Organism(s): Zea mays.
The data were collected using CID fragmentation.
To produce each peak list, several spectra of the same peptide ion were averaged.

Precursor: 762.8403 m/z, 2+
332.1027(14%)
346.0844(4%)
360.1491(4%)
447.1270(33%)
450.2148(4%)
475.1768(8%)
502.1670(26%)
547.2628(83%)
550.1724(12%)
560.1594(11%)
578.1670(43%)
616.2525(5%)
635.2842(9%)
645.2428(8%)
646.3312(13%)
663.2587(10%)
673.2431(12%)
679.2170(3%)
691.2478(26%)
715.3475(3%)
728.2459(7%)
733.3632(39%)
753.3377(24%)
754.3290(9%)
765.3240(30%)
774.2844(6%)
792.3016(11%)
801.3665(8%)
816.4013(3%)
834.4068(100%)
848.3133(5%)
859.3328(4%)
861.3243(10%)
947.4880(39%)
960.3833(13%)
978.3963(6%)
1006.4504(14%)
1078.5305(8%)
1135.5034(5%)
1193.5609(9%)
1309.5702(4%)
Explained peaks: 450.2148 is y4, 547.2628 is y5 +P, 646.3312 is y6 +V, 733.3632 is y7 +S, 834.4068 is y8 +T, 947.4880 is y9 +I, 1078.5305 is y10 +M, 1193.5609 is y11 +D, 332.1027 is b3 +TDD, 447.1270 is b4 +D, 578.1670 is b5 +M, 691.2478 is b6 +I, 792.3016 is b7 +T, 978.3963 is b9 +SV, 715.3475 is y7-H2O, 816.4013 is y8-H2O, 560.1594 is b5-H2O, 673.2431 is b6-H2O, 774.2844 is b7-H2O, 861.3243 is b8-H2O, 960.3833 is b9-H2O, 550.1724 is a5, 663.2587 is a6, 346.0844 is int(DDD), 360.1491 is int(DMI), 475.1768 is int(DDMI)
Matches: {"TDDDMITSVPESSK": "99%"}
Mods: none; Formula: C61H101N15O28S; Order not fixed by the main ion series: T1-D3, E11-K14